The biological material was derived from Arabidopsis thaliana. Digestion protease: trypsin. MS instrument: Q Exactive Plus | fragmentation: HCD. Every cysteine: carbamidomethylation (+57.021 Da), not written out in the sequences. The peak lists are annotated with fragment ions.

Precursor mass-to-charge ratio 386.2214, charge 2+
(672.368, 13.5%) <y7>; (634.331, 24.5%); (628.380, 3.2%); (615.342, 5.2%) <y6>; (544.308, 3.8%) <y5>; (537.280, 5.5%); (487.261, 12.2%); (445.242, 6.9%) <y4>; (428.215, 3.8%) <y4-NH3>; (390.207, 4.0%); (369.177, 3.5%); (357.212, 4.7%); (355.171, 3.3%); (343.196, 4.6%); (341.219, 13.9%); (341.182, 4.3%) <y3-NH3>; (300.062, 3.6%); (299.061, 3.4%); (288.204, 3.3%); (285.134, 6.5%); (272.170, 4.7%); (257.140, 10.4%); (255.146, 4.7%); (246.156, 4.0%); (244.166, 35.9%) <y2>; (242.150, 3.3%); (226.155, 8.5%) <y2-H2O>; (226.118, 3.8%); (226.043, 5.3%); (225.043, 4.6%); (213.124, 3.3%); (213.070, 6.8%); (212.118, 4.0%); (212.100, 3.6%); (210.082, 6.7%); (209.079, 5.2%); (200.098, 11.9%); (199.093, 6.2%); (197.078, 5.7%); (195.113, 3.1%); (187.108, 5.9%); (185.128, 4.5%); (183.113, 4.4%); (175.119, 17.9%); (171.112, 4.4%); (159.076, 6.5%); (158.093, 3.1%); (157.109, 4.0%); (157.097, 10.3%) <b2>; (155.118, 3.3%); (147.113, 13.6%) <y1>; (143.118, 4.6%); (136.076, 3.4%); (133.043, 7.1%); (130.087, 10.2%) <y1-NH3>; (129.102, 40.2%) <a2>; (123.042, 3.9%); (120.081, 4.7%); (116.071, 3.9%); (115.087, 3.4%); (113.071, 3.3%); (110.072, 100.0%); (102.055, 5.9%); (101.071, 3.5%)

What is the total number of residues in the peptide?
A total of 8 residues.

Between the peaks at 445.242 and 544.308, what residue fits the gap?
That is a gap of 99.066, so it matches valine (V) (residue mass 99.068).

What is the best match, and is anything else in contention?
VGAVSNPK
Conf.: firm, 99%
Other candidates: -